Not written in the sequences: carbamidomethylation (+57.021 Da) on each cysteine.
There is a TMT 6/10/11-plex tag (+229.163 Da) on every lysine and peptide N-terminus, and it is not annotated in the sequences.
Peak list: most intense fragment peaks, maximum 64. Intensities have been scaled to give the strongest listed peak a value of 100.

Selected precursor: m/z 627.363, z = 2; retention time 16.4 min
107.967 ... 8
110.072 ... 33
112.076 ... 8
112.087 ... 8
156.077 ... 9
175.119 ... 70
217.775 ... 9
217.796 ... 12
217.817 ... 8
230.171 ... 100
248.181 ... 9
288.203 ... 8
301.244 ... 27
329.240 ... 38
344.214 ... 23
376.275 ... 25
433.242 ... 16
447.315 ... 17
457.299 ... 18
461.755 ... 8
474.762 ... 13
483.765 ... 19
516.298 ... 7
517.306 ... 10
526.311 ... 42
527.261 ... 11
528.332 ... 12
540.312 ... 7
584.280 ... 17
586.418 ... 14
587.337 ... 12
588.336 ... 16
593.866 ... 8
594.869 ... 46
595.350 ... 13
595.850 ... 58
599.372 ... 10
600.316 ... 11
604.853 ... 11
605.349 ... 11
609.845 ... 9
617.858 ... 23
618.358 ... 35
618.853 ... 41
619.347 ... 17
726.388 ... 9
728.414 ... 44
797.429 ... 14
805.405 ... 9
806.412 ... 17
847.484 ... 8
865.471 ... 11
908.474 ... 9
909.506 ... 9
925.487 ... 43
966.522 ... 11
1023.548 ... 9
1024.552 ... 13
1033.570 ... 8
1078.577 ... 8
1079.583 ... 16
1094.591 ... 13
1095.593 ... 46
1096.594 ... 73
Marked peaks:
175.119,y1 +R
288.203,y2 +L
526.311,y4 +HT
726.388,y6 +AE
797.429,y7 +A
925.487,y8 +Q
329.240,b1 +V
457.299,b2 +Q
528.332,b3 +A
599.372,b4 +A
728.414,b5 +E
865.471,b6 +H
433.242,b6^2+
966.522,b7 +T
483.765,b7^2+
540.312,b8^2+ +L
474.762,b7-H2O^2+
301.244,a1
618.358,precursor-H2O^2+
618.853,precursor-NH3^2+
110.072,Imm-H
112.087,Imm-R-NH3
230.171,whole tag
Proposed peptide: VQAAEHTLR
Match confidence: 99%
Theoretical neutral mass: 1252.7091 Da
Matched intensity: 49%
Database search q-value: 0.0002
From protein: Ubiquitin-like modifier-activating enzyme 5 (Uba5, Q5M7A4)
Organism: Rattus norvegicus
Observed mass: 1252.711 Da

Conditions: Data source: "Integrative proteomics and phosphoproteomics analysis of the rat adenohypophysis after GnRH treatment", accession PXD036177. Organism: Rattus norvegicus. Sample details: material: adenohypophysis; multiplexed conditions: negative control and GnRH (gonadorelin) treated. The proteins had been digested by trypsin. Instrument: Q Exactive HF; fragmentation: HCD.